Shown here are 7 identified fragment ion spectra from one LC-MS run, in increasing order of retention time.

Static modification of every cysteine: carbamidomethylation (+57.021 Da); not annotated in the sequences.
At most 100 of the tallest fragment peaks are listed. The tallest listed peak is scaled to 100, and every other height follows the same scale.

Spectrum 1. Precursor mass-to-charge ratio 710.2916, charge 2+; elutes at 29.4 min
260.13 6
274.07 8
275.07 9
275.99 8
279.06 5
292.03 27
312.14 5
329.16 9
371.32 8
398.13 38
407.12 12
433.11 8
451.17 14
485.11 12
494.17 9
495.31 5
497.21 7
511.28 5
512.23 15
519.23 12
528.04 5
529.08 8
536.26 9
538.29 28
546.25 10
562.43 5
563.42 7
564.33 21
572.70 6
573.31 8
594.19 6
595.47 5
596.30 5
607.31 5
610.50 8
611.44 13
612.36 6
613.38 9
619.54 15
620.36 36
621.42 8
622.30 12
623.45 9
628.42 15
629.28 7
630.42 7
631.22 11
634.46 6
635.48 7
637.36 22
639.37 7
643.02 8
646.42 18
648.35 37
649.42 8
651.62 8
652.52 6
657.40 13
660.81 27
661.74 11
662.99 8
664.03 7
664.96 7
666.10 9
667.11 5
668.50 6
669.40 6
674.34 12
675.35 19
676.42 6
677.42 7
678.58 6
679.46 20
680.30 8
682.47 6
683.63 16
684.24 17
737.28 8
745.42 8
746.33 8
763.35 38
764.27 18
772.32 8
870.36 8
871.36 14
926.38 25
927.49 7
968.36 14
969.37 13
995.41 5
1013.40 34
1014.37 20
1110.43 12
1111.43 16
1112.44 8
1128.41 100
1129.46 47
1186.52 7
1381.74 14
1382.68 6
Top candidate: YQDSYDYNHSK [firm]
Precursor mass error: -3.7 ppm
Neutral mass: 1418.569 Da
Residues whose order the peaks leave open: Y1-Q2
What each peak is:
* 1128.41 = y9
* 1129.46 = y9 iso1
* 763.35 = y6
* 648.35 = y5
* 1013.40 = y8
* 292.03 = b2
* 926.38 = y7
* 637.36 = b10^2
* 1014.37 = y8 iso1
* 764.27 = y6 iso1
* 1111.43 = y9-NH3
* 485.11 = y4
* 407.12 = b3
* 1110.43 = y9-H2O
* 631.22 = y5-NH3
* 275.07 = b2-NH3
* 494.17 = b4
* 649.42 = y5 iso1
* 1112.44 = y9-NH3 iso1
* 772.32 = b6
* 274.07 = b2-H2O
* 371.32 = y3
* 1186.52 = b9
* 927.49 = y7 iso1
* 995.41 = y8-H2O

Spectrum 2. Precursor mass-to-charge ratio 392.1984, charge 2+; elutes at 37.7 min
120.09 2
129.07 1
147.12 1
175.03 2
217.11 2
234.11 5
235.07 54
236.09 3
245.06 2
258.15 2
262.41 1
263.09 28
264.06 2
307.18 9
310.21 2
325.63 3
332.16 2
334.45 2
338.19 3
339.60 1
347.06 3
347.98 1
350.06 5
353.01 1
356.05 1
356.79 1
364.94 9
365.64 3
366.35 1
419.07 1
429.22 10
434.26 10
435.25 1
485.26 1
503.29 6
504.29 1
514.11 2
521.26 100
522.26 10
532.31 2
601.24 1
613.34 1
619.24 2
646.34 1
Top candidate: DFSSISK [firm]
Precursor mass error: +1.5 ppm
Neutral mass: 782.382 Da
Residues whose order the peaks leave open: D1-F2, S6-K7
What each peak is:
* 521.26 = y5
* 235.07 = a2
* 263.09 = b2
* 434.26 = y4
* 522.26 = y5 iso1
* 503.29 = y5-H2O
* 234.11 = y2
* 350.06 = b3
* 325.63 = y6-H2O^2
* 347.06 = y3
* 332.16 = b3-H2O
* 532.31 = b5-H2O
* 435.25 = y4 iso1
* 504.29 = y5-H2O iso1

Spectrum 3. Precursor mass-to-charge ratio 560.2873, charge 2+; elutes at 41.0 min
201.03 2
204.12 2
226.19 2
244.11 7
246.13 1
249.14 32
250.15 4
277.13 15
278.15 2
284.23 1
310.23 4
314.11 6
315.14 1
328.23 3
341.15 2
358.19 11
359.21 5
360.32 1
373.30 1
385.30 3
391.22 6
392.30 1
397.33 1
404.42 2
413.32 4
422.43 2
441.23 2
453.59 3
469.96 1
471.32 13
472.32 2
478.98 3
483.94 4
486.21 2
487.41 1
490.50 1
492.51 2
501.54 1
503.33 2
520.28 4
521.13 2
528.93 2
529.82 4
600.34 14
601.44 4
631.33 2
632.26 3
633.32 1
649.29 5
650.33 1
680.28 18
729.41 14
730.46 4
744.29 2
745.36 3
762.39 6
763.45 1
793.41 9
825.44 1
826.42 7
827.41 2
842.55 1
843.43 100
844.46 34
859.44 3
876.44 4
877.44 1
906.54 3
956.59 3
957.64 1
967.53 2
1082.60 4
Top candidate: YINEEINPK [firm]
Precursor mass error: -0.7 ppm
Neutral mass: 1118.560 Da
Residues whose order the peaks leave open: Y1-I2, P8-K9
What each peak is:
* 843.43 = y7
* 844.46 = y7 iso1
* 249.14 = a2
* 277.13 = b2
* 729.41 = y6
* 600.34 = y5
* 471.32 = y4
* 358.19 = y3
* 244.11 = y2
* 826.42 = y7-NH3
* 762.39 = b6
* 391.22 = b3
* 649.29 = b5
* 520.28 = b4
* 730.46 = y6 iso1
* 601.44 = y5 iso1
* 876.44 = b7
* 745.36 = b6-NH3
* 859.44 = b7-NH3
* 632.26 = b5-NH3
* 226.19 = y2-H2O
* 472.32 = y4 iso1
* 341.15 = y3-NH3
* 827.41 = y7-NH3 iso1
* 521.13 = b4 iso1
* 877.44 = b7 iso1
* 763.45 = b6 iso1
* 650.33 = b5 iso1
* 633.32 = b5-NH3 iso1
* 392.30 = b3 iso1

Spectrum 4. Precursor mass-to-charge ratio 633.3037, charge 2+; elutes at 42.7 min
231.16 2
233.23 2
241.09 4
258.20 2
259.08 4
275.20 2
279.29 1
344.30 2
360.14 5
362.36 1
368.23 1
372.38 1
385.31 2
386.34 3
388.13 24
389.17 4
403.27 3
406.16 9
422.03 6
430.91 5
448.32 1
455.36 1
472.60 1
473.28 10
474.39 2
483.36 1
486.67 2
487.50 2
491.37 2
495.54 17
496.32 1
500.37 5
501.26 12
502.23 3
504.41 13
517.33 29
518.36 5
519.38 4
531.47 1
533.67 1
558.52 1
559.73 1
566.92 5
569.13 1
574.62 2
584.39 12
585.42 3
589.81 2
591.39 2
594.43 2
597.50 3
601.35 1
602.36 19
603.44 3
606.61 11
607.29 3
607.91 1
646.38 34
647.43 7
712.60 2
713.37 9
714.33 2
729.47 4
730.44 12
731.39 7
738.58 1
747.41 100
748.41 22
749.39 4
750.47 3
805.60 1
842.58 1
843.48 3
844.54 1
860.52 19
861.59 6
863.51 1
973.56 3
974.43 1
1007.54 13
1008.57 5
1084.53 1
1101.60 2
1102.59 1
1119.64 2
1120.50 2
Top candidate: EEFLTENQQK [firm]
Precursor mass error: -0.6 ppm
Neutral mass: 1264.593 Da
Residues whose order the peaks leave open: Q8-K10
What each peak is:
* 747.41 = y6
* 646.38 = y5
* 517.33 = y4
* 388.13 = b3-H2O
* 748.41 = y6 iso1
* 860.52 = y7
* 602.36 = b5-H2O
* 495.54 = y8-H2O^2
* 1007.54 = y8
* 504.41 = y8^2
* 730.44 = y6-NH3
* 501.26 = b4-H2O
* 406.16 = b3
* 647.43 = y5 iso1
* 861.59 = y7 iso1
* 1008.57 = y8 iso1
* 500.37 = y4-NH3
* 430.91 = y7^2
* 518.36 = y4 iso1
* 259.08 = b2
* 749.39 = b6
* 729.47 = y6-H2O
* 241.09 = b2-H2O
* 403.27 = y3
* 603.44 = b5-H2O iso1
* 843.48 = y7-NH3
* 386.34 = y3-NH3
* 973.56 = b8-H2O
* 1101.60 = b9-H2O
* 844.54 = y7-NH3 iso1

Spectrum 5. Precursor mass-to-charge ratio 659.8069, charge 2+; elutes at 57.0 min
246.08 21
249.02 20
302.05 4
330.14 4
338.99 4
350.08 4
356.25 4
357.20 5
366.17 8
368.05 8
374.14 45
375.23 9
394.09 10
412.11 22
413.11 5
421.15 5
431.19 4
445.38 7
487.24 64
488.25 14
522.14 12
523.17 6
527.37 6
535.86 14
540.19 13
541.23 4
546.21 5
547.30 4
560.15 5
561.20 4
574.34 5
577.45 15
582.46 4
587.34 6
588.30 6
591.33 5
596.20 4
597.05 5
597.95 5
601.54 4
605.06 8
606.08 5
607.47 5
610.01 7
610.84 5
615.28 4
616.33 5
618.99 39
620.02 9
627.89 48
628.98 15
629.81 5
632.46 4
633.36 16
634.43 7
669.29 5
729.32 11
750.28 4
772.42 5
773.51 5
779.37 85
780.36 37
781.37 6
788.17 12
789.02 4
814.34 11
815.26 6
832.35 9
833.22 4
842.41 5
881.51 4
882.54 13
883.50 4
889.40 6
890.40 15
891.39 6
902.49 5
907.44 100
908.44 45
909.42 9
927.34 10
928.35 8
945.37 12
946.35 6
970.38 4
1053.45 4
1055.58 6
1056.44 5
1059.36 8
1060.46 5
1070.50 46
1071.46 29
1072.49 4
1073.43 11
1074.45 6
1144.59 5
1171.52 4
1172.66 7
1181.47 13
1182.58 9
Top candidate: M[+15.9949]TYQEYLQAR [firm]
Precursor mass error: -2.3 ppm
Neutral mass: 1317.599 Da
Residues whose order the peaks leave open: none
What each peak is:
* 907.44 = y7
* 779.37 = y6
* 487.24 = y4
* 1070.50 = y8
* 908.44 = y7 iso1
* 374.14 = y3
* 780.36 = y6 iso1
* 1071.46 = y8 iso1
* 412.11 = b3
* 246.08 = y2
* 249.02 = b2
* 633.36 = y5-NH3
* 890.40 = y7-NH3
* 577.45 = y9-H2O^2
* 535.86 = y8^2
* 488.25 = y4 iso1
* 540.19 = b4
* 522.14 = b4-H2O
* 945.37 = b7
* 814.34 = b6-H2O
* 1073.43 = b8
* 927.34 = b7-H2O
* 394.09 = b3-H2O
* 832.35 = b6
* 375.23 = y3 iso1
* 634.43 = y5-NH3 iso1
* 1074.45 = b8 iso1
* 946.35 = b7 iso1
* 889.40 = y7-H2O
* 891.39 = y7-NH3 iso1
* 357.20 = y3-NH3
* 413.11 = b3 iso1
* 1144.59 = b9
* 669.29 = b5
* 1171.52 = y9
* 833.22 = b6 iso1
* 1053.45 = y8-NH3
* 356.25 = y3-H2O
* 541.23 = b4 iso1

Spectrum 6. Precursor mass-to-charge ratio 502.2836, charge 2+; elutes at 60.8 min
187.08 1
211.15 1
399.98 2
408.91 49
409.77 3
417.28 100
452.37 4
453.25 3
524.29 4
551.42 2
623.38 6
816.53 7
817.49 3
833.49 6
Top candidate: GIPIVAYDR [firm]
Precursor mass error: +2.8 ppm
Neutral mass: 1002.553 Da
Residues whose order the peaks leave open: G1-I2, P3-I4, Y7-R9
What each peak is:
* 417.28 = y7^2
* 816.53 = y7-NH3
* 623.38 = y5
* 833.49 = y7
* 524.29 = y4
* 452.37 = a5
* 817.49 = y7-NH3 iso1
* 453.25 = y3
* 551.42 = b6

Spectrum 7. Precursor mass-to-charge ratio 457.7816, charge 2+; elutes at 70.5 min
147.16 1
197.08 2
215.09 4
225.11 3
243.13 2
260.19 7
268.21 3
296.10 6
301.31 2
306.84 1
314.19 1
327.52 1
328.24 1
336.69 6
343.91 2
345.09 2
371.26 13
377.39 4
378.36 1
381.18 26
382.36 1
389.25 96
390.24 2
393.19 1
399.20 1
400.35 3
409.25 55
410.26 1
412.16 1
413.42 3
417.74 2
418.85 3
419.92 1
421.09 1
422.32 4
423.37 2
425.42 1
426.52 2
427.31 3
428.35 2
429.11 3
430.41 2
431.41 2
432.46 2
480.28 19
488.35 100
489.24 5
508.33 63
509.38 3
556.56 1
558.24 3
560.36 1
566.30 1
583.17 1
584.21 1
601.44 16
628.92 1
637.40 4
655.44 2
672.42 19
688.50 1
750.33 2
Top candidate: ELALVELK [firm]
Precursor mass error: +0.2 ppm
Neutral mass: 913.549 Da
Residues whose order the peaks leave open: E1-L2, L7-K8
What each peak is:
* 488.35 = y4
* 389.25 = y3
* 508.33 = b5-H2O
* 409.25 = b4-H2O
* 672.42 = y6
* 601.44 = y5
* 371.26 = y3-H2O
* 260.19 = y2
* 296.10 = b3-H2O
* 336.69 = y6^2
* 489.24 = y4 iso1
* 637.40 = b6-H2O
* 215.09 = a2
* 427.31 = b4
* 509.38 = b5-H2O iso1
* 225.11 = b2-H2O
* 243.13 = b2
* 390.24 = y3 iso1
* 410.26 = b4-H2O iso1

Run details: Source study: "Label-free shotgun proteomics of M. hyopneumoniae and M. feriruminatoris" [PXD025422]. Species in the dataset: Mesomycoplasma hyopneumoniae 232 and Mycoplasma feriruminatoris. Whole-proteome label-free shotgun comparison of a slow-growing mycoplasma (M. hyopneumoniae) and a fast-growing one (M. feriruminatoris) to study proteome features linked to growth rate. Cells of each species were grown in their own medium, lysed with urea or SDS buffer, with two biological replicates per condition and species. Sample details: strain: 232; material: cells; medium: Hayflick medium without glucose with 0.5% sodium pyruvate; time: 48 h growth. Proteins were proteolysed with trypsin. Run on LTQ Orbitrap Velos, fragmented with CID. Fragment masses are of low resolution, good to about 0.5 m/z.